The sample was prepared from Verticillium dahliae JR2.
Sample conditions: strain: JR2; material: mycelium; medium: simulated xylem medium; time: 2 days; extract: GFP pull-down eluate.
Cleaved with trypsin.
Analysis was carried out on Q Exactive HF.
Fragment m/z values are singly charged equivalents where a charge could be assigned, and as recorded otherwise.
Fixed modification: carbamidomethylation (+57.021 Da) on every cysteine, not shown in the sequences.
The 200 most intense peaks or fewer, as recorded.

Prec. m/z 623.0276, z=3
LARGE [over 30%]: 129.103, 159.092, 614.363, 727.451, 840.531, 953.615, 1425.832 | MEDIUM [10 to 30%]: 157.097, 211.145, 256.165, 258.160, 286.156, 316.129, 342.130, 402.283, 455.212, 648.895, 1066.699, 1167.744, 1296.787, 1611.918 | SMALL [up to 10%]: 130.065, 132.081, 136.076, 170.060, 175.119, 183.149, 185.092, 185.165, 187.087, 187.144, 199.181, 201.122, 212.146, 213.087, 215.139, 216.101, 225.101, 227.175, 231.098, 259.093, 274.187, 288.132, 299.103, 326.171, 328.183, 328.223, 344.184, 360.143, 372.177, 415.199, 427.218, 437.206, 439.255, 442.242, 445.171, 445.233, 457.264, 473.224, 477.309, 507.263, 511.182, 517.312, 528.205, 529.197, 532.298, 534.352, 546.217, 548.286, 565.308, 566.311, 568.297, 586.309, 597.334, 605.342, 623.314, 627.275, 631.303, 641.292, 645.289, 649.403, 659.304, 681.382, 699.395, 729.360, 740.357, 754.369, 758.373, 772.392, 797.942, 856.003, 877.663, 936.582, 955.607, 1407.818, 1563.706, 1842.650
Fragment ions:
175.119  y1
274.187  y2
402.283  y3
517.312  y4
614.363  y5
727.451  y6
840.531  y7
953.615  y8
477.309  y8++
1066.699  y9
1167.744  y10
1296.787  y11
648.895  y11++
1425.832  y12
1611.918  y13
856.003  y14++
157.097  b2
256.165  b3
442.242  b4
597.334  y5-NH3
936.582  y8-NH3
1407.818  y12-H2O
797.942  y13-NH3++
129.103  a2
183.149  internal LP-CO
185.092  internal PD-CO
187.144  internal TI-CO
199.181  internal II-CO
211.145  internal LP
213.087  internal PD
215.139  internal TI
227.175  internal II
231.098  internal ET
258.160  internal VW-CO
259.093  internal EE
286.156  internal VW
288.132  internal WE-CO
316.129  internal WE
326.171  internal LPD
328.223  internal TII
342.130  internal EET-H2O
344.184  internal ETI
360.143  internal EET
415.199  internal VWE
439.255  internal LLPD
445.171  internal WEE
457.264  internal ETII
473.224  internal EETI
546.217  internal WEET
159.092  Imm-W
212.146  internal LP iso1
Match: GVVWEETIILLPDKVR (near certain)
Modifications: none
Calculated monoisotopic mass: 1866.0615 Da
Mass error: -0.3 ppm
Matched intensity: 83%
Bonds covered: 14 of 15
Residues the ladder does not order: G1-V2